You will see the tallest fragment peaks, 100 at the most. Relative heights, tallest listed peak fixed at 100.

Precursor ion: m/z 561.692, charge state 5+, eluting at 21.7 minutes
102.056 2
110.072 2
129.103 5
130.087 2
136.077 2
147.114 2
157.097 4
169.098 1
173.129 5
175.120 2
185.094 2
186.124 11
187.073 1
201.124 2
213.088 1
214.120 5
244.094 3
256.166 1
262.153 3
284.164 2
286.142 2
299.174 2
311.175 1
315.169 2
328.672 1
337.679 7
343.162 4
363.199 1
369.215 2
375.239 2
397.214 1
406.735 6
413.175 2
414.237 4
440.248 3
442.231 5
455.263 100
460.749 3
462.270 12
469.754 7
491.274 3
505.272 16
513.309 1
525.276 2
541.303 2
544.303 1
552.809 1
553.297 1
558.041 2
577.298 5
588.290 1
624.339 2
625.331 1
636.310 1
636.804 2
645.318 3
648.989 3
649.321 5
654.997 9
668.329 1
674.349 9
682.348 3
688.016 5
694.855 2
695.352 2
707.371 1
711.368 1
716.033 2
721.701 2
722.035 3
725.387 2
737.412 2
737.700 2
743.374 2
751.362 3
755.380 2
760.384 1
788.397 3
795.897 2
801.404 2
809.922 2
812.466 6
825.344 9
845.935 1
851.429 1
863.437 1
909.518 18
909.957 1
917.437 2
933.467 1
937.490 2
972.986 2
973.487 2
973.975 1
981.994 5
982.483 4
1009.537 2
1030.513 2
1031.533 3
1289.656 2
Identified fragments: {"y1 +R": 175.120, "y2 +S": 262.153, "y3 +I": 375.239, "y4 +S": 462.270, "y5 +D": 577.298, "y6 +P": 674.349, "y6^2": 337.679, "y7 +N": 788.397, "y8 +E": 917.437, "y9 +L": 1030.513, "y14^2": 809.922, "y16^2 +AE": 909.957, "y18^2 +GS": 981.994, "y18^3": 654.997, "y19^2 +V": 1031.533, "y19^3": 688.016, "y20^3 +T": 721.701, "y21^3 +T": 755.380, "b2 +VG": 157.097, "b3 +E": 286.142, "b4 +G": 343.162, "b5 +V": 442.231, "b6 +V": 541.303, "b22^3": 743.374, "y6-H2O^2": 328.672, "y14-NH3^2": 801.404, "y18-H2O^2": 972.986, "y18-NH3^2": 973.487, "b7-H2O": 624.339, "b8-H2O": 725.387, "a2": 129.103, "a4": 315.169, "a5": 414.237, "a6": 513.309, "int(GEG)": 244.094, "int(GVV)": 256.166, "E immonium": 102.056, "H immonium": 110.072, "y20^3 13C": 722.035}
Best hit: VGEGVVTTVGSAESHKHVLENPDSISR
Estimated confidence: almost certain, 99%
PTMs: none; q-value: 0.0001; Order taken from the database: V1-G2, G10-S11, A12-E13, S14-V18

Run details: Biological source: Desulfofundulus sp. TPOSR. Conditions of this sample: strain: TPOSR (DSM 110707); genome: GCF_011393055.1; material: cells; treatment: lactate (20 mM) as electron donor; time: mid-exponential phase. Proteins were proteolysed with trypsin. Peptides were fragmented with HCD and the spectra were recorded on Orbitrap Exploris 480.